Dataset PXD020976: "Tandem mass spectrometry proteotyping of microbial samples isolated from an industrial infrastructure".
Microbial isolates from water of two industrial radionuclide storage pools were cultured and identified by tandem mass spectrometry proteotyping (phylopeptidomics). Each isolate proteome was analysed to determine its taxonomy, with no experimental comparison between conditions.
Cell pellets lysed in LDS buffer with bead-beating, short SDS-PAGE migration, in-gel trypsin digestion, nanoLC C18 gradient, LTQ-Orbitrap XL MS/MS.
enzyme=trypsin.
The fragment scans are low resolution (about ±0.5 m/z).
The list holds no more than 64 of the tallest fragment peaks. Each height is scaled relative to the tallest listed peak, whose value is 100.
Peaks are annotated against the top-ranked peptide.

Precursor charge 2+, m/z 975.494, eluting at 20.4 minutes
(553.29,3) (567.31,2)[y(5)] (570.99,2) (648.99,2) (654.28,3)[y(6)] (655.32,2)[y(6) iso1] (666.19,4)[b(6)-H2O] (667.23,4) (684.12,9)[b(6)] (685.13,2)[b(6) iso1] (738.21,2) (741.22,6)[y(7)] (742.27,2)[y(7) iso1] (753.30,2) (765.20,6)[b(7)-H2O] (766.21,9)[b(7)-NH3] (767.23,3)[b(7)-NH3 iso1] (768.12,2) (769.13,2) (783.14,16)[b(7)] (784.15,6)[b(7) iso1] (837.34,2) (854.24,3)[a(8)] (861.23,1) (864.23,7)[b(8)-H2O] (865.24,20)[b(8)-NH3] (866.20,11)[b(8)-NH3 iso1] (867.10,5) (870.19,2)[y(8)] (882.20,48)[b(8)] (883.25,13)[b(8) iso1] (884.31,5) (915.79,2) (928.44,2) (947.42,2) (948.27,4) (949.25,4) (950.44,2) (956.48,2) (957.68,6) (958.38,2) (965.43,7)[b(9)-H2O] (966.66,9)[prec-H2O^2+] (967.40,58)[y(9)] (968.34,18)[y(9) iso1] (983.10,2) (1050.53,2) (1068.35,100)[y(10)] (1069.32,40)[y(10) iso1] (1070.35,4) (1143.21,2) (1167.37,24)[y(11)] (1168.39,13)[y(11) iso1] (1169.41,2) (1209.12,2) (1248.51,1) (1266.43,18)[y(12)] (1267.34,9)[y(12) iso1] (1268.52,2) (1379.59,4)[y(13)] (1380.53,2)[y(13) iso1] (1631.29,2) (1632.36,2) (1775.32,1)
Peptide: EVVNEIVVTPESSTFGSR, 0.99
Mods: none; Formula: C84H136N22O31; Calculated monoisotopic mass: 1948.9742 Da; Explained intensity: 86%; Backbone bonds with an ion: 9 of 17; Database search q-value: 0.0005; Measured neutral mass: 1948.973 Da; Order taken from the database: E1-E5, T14-R18